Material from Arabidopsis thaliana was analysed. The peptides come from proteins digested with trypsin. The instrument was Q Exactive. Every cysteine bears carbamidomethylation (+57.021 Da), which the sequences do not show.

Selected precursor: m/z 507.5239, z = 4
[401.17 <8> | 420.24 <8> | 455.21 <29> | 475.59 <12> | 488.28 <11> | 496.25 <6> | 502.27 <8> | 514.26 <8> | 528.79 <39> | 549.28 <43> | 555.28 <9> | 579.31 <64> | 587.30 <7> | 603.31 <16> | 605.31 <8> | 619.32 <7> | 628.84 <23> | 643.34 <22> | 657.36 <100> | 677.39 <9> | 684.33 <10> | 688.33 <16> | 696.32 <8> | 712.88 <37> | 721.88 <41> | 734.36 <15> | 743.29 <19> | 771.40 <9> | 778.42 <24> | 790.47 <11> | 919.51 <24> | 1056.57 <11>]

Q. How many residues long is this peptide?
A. Peptide length = 18 residues.

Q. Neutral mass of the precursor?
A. 2026.066 Da, from (m/z − 1.00728) × 4.

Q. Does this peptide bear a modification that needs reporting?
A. No, none.

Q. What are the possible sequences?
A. VKDELEGVTHELKESSVK
Match confidence: 99%

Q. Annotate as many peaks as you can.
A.
ion	m/z
y12²⁺	657.36
y10²⁺	579.31
y5	549.28
y13²⁺	721.88
y9²⁺	528.79
y13-H2O²⁺	712.88
b4-NH3	455.21
y8	919.51
y14²⁺	778.42
y11²⁺	628.84
y17³⁺	643.34
y9	1056.57
y7	790.47
b7	771.40
y6	677.39
y4	420.24
b11²⁺	619.32

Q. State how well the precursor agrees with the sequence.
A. The calculated m/z is 507.5218, so the error is +4.1 ppm.

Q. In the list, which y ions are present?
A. y4, y5, y6, y7, y8, y9, y10, y11, y12, y13, y14 and y17.

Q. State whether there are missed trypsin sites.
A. Yes, 2: after K2 and K13.